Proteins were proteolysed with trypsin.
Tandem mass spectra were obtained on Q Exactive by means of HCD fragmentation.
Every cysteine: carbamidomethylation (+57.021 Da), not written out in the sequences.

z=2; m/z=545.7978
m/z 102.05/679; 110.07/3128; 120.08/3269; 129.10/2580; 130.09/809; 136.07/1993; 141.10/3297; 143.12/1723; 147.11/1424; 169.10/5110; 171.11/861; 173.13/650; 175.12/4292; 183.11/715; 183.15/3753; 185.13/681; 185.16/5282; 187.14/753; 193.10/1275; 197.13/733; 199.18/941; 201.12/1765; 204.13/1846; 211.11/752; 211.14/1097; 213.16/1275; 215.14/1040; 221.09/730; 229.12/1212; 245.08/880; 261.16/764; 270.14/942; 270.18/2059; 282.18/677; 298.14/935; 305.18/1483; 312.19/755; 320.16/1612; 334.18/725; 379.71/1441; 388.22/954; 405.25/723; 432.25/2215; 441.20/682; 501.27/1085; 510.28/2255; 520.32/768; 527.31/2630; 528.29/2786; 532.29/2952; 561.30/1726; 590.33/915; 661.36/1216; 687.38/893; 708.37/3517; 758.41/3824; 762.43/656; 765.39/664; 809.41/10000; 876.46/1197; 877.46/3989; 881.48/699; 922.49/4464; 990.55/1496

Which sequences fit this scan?
1) APITFESGLR, probability 99%

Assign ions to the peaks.
imm(E) (102.05), imm(F) (120.08), a2 (141.10), b2 (169.10), y1 (175.12), b3 (282.18), internal PIT (312.19), y4 (432.25), y9-H2O^2 (501.27), y9^2 (510.28), y5 (561.30), y6 (708.37), y7 (809.41), y8 (922.49)